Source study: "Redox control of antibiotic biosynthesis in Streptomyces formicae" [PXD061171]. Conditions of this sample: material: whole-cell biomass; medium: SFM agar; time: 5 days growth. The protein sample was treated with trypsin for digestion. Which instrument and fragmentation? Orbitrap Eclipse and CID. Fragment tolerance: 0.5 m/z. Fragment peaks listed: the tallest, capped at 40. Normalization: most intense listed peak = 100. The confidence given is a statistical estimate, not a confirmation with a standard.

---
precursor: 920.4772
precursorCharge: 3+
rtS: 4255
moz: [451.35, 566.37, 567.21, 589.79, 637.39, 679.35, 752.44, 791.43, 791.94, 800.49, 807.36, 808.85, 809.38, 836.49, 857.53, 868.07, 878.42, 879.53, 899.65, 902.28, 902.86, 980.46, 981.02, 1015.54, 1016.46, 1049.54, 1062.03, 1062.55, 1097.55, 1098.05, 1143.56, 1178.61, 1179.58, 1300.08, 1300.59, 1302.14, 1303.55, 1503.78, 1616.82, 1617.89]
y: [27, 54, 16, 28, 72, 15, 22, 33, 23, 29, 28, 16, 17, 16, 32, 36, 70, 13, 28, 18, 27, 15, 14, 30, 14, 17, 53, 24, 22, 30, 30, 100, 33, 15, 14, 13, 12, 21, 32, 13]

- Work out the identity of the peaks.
  451.35: y1 +K(tmtpro), 566.37: y2 +D, 637.39: y3 +A, 800.49: y4 +Y, 857.53: y5 +G, 1015.54: y7 +TG, 1143.56: y8 +Q, 791.43: y12^2+, 679.35: b3 +(tmtpro)-NM(ox)I, 807.36: b4 +Q, 878.42: b5 +A, 1049.54: b7 +GN, 1178.61: b8 +E, 589.79: b8^2+, 1503.78: b11 +PDL, 752.44: b11^2+, 1616.82: b12 +L, 809.38: b12^2+, 980.46: b16^2+, 1062.03: b17^2+ +Y, 1097.55: y18^2+ or b18^2+, 567.21: y2 iso1, 879.53: b5 iso1, 1016.46: y7 iso1, 1179.58: b8 iso1, 1617.89: b12 iso1

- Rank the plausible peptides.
  (tmtpro)-NM(ox)IQAGNEPDLLQTGGYADK(tmtpro)
Estimated confidence: 99%